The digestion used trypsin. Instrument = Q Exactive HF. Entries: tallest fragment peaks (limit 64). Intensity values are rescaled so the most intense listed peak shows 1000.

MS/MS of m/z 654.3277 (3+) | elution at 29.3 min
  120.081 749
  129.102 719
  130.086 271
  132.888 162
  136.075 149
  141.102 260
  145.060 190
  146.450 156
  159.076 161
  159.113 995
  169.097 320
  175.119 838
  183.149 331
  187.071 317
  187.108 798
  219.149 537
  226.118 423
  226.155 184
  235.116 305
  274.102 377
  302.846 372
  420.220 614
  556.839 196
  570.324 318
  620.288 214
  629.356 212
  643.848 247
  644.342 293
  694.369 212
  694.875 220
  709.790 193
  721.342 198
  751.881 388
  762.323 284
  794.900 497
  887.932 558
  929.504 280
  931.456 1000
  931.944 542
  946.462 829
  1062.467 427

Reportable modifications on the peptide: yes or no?
No.

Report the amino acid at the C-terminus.
It is arginine (R).

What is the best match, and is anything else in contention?
  VSGESNTALRGPATAESSAR (confident)

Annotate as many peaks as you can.
m/z 175.119: y1
m/z 420.220: y4
m/z 721.342: y7
m/z 946.462: y10
m/z 643.848: y13(2+)
m/z 694.369: y14(2+)
m/z 794.900: y16(2+)
m/z 887.932: y18(2+)
m/z 931.456: y19(2+)
m/z 187.108: b2
m/z 169.097: b2-H2O
m/z 226.118: b3-H2O
m/z 159.113: a2
m/z 145.060: int SG
m/z 159.076: int SA
m/z 187.071: int GE
m/z 274.102: int SGE
m/z 694.875: y14(2+)+i